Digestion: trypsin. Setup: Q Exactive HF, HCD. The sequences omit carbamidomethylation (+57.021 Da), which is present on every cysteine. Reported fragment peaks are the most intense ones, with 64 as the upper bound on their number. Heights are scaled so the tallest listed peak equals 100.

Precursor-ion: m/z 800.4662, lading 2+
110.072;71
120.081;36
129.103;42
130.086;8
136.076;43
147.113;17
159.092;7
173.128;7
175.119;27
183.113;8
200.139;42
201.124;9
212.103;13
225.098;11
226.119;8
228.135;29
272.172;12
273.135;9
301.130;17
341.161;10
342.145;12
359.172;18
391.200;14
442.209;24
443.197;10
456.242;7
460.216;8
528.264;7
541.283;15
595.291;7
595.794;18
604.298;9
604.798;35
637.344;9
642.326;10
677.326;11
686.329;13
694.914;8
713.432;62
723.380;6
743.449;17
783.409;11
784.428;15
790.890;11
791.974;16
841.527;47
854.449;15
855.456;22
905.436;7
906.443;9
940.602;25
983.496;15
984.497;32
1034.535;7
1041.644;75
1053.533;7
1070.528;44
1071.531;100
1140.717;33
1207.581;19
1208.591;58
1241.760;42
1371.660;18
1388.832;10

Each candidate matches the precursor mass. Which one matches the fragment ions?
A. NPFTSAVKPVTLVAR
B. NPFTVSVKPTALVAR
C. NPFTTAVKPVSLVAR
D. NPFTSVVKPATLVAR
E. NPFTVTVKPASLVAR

Pick E, NPFTVTVKPASLVAR. Series b and y, matched ions: 9 for A, 10 for B, 9 for C, 9 for D and 13 for E.

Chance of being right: 99%
Fragment matches: y1 at 175.119, y7 at 713.432, y8 at 841.527, y9 at 940.602, y10 at 1041.644, y11 at 1140.717, y12 at 1241.760, y13 at 1388.832, y13^2 at 694.914, y14^2 at 743.449, b2 at 212.103, b3 at 359.172, b4 at 460.216, b3-H2O at 341.161, b3-NH3 at 342.145, b4-H2O at 442.209, b4-NH3 at 443.197, b5-H2O at 541.283, b6-H2O at 642.326, Imm-F at 120.081